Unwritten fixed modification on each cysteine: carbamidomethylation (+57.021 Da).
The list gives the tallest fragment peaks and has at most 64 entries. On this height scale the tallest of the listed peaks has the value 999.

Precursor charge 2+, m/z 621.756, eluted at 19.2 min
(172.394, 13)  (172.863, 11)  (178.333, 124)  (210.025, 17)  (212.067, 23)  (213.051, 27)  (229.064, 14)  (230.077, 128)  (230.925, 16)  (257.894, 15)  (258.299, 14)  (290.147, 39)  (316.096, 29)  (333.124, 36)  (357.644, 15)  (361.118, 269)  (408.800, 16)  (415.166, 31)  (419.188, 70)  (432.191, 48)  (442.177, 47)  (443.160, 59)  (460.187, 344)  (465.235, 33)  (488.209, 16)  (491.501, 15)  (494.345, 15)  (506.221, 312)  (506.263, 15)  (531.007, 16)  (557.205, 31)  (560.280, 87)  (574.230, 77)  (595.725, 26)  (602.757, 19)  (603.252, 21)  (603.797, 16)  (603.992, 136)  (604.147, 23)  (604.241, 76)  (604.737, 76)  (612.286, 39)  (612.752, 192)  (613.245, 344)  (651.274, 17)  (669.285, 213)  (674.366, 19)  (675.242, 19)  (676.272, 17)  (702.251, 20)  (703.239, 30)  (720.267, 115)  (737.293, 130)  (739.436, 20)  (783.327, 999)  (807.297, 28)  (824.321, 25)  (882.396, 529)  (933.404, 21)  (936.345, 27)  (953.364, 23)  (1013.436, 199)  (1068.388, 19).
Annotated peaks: [(212.067, "b2-H2O"), (213.051, "b2-NH3"), (230.077, "b2"), (290.147, "y2"), (333.124, "a3"), (361.118, "b3"), (419.188, "y3"), (432.191, "a4"), (442.177, "b4-H2O"), (443.160, "b4-NH3"), (460.187, "b4"), (488.209, "y4-H2O"), (506.221, "y4"), (557.205, "b5-NH3"), (574.230, "b5"), (612.752, "parent-H2O^2"), (613.245, "parent-NH3^2"), (651.274, "y5-H2O"), (669.285, "y5"), (720.267, "b6-NH3"), (737.293, "b6"), (783.327, "y6"), (807.297, "b7-NH3"), (824.321, "b7"), (882.396, "y7"), (936.345, "b8-NH3"), (953.364, "b8"), (1013.436, "y8"), (1068.388, "b9")]
Proposed sequence: DNMVNYSEDR [0.99]
Molecular formula: C49H75N15O21S; Calculated mass: 1241.4983 Da; Bonds covered: 8 of 9; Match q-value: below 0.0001; Source protein: Protein translocase subunit SecA 1 (secA1, Q99VM2); Organism: Staphylococcus aureus; Measured neutral mass: 1241.497 Da

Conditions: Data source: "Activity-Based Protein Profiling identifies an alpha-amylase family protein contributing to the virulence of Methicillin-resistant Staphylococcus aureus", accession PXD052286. Species sampled: Staphylococcus aureus. Activity-based protein profiling was used to find active retaining glycosidases in methicillin-resistant Staphylococcus aureus as possible drug targets. Live USA300 JE2 cells were labelled with a cocktail of three biotinylated glycosidase probes or with DMSO vehicle, in three biological replicates, and the probe-bound proteins were enriched on streptavidin and identified by LC-MS/MS. Candidate enzymes were then tested by CRISPRi silencing for growth, biofilm formation and virulence. Sample details: strain: USA300 JE2; material: cells; medium: tryptic soy agar with 100 mM MgCl2; time: 24 h growth; extract: streptavidin enrichment of probe-labelled proteins. Proteolysis was carried out with trypsin. Peptides were fragmented with CID and the spectra were recorded on LTQ Orbitrap.